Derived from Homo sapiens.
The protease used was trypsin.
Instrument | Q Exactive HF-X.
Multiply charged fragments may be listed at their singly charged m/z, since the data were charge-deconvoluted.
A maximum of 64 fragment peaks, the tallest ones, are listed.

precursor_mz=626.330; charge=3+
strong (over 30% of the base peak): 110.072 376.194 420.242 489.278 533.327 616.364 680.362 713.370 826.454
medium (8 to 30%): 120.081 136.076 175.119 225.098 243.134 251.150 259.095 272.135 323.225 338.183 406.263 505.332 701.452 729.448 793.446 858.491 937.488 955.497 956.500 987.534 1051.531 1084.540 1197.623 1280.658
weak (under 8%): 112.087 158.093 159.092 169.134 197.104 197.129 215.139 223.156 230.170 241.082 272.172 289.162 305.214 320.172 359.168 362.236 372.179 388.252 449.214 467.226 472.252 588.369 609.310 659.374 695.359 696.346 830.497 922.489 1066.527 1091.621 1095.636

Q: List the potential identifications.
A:
* (+304.21)-DIM(+15.99)LEELSHLSNR	confident, 99%

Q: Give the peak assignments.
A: 110.072 = imm H, 112.087 = imm R-NH3, 158.093 = y1-NH3, 175.119 = y1, 197.104 = SH-CO internal, 215.139 = LE-CO internal, 223.156 = HL-CO internal, 225.098 = SH internal, 241.082 = EE-H2O internal, 243.134 = LE internal, 251.150 = HL internal, 259.095 = EE internal, 272.135 = y2-NH3, 289.162 = y2, 305.214 = tag ion, 320.172 = LSH-H2O internal, 338.183 = LSH internal, 359.168 = y3-NH3, 372.179 = LEE internal, 376.194 = y3, 420.242 = b1, 467.226 = ELSH internal, 472.252 = y4-NH3, 489.278 = y4, 505.332 = a2, 533.327 = b2, 609.310 = y5-NH3, 616.364 = b3-CH4SO, 680.362 = b3, 695.359 = y6-H2O, 696.346 = y6-NH3, 713.370 = y6, 729.448 = b4-CH4SO, 793.446 = b4, 826.454 = y7, 858.491 = b5-CH4SO, 922.489 = b5, 937.488 = y8-H2O, 955.497 = y8, 987.534 = b6-CH4SO, 1051.531 = b6, 1066.527 = y9-H2O, 1084.540 = y9, 1197.623 = y10, 1280.658 = y11-CH4SO

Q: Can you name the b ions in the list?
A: b1, b2, b3, b4, b5 and b6.

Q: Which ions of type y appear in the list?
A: y1, y2, y3, y4, y6, y7, y8, y9 and y10.

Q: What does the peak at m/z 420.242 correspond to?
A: m/z 420.242 is b1: the first residue (D), charge 1+.